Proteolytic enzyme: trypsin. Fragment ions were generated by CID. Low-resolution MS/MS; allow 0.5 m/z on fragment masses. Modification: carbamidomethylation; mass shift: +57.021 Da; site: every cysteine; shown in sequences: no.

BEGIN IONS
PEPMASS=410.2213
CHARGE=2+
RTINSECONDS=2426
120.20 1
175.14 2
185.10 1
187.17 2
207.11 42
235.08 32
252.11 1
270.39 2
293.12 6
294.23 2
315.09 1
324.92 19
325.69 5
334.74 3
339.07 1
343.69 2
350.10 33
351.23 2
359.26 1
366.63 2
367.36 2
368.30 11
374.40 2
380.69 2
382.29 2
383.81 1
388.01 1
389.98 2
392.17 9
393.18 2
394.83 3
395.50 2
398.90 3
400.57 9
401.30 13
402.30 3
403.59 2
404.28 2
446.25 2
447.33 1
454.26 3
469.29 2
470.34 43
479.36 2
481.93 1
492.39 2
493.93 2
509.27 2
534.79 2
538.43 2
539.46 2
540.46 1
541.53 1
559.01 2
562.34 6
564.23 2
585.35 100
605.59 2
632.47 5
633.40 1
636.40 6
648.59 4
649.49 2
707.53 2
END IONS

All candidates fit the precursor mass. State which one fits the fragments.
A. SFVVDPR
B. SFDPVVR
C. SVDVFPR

SFDPVVR, candidate B. b and y ions matched in the spectrum: 5 for A, 8 for B and 5 for C.

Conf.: 98%
Fragment matches: 585.35 y5+, 470.34 y4+, 207.11 a2+, 350.10 b3+, 235.08 b2+, 401.30 precursor-H2O++, 293.12 y5++, 366.63 y6++, 351.23 b3+ isotope